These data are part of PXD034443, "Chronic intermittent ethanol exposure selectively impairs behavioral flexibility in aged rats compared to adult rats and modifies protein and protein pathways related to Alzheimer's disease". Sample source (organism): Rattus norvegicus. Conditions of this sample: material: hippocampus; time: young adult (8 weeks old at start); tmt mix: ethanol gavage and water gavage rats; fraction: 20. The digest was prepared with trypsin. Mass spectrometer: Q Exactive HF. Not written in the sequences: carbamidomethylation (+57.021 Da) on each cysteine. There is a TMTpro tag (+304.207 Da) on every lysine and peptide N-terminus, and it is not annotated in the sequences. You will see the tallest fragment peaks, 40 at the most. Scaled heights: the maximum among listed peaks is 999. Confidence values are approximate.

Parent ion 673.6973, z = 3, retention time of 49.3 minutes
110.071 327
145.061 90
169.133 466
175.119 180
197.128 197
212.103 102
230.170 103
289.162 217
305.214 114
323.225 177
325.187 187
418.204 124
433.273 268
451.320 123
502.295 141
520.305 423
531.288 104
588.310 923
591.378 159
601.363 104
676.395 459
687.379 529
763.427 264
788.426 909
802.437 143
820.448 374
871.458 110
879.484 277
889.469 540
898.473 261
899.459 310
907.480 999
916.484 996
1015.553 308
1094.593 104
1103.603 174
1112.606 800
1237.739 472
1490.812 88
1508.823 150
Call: QSVGSGSPVQTVGLENR, probability 99%
Modified residues: only the fixed ones | Calculated monoisotopic mass: 2018.0717 Da | Precursor error: -0.8 ppm | Bond coverage: 15 of 16 | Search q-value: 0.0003 | Source protein: Adenomatous polyposis coli protein (Apc, P70478) | Residues: 2704-2720 | Protein's organism: Rattus norvegicus | Measured neutral mass: 2018.070 Da | Order taken from the database: V3-G4
Fragment matches: 145.061 internal GS | 169.133 internal PV-CO | 175.119 y1+ | 197.128 internal PV | 289.162 y2+ | 305.214 cleaved tag | 325.187 internal PVQ | 418.204 y3+ | 433.273 b1+ | 502.295 b2-H2O+ | 520.305 b2+ | 531.288 y4+ | 588.310 y5+ | 591.378 a3+ | 601.363 b3-H2O+ | 676.395 b4+ | 687.379 y6+ | 763.427 b5+ | 788.426 y7+ | 802.437 b6-H2O+ | 820.448 b6+ | 879.484 a7+ | 889.469 b7-H2O+ | 898.473 y8-H2O+ | 899.459 y8-NH3+ | 907.480 b7+ | 916.484 y8+ | 1015.553 y9+ | 1094.593 y10-H2O+ | 1103.603 b9+ | 1112.606 y10+